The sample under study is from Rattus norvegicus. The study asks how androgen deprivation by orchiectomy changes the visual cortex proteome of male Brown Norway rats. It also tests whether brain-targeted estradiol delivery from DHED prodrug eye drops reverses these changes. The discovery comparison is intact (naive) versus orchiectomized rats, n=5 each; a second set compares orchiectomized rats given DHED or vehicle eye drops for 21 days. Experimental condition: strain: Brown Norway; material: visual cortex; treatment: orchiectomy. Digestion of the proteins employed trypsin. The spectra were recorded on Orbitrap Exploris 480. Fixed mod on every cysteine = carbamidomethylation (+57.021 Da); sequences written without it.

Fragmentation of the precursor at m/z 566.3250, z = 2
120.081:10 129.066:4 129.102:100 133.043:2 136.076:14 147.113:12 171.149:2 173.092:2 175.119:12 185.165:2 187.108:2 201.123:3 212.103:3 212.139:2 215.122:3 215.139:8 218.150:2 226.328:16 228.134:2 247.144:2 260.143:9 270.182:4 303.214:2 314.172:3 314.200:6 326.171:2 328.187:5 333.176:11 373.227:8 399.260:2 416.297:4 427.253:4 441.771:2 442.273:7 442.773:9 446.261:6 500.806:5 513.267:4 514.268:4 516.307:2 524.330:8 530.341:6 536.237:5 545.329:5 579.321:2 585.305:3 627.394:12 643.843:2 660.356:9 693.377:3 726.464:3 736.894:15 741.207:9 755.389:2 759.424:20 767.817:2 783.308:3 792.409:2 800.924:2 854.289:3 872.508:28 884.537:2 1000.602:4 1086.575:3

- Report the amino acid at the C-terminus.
  Residue: lysine (K).

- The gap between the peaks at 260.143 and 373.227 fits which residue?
  It works out to 113.084, which fits leucine or isoleucine (L/I) (residue mass 113.084).

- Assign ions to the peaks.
  147.113 is y1 +K, 333.176 is y3 +GE, 446.261 is y4 +I, 545.329 is y5 +V, 660.356 is y6 +D, 759.424 is y7 +V, 872.508 is y8 +I, 1000.602 is y9 +K, 500.806 is y9++, 260.143 is b2 +MK, 373.227 is b3 +I, 129.102 is y1-H2O, 270.182 is internal VIG, 314.172 is internal VDV, 328.187 is internal IVD, 427.253 is internal IVDV

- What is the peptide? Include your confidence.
  MKIVDVIGEK
Probability correct: 99%

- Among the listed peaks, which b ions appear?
  b2 and b3.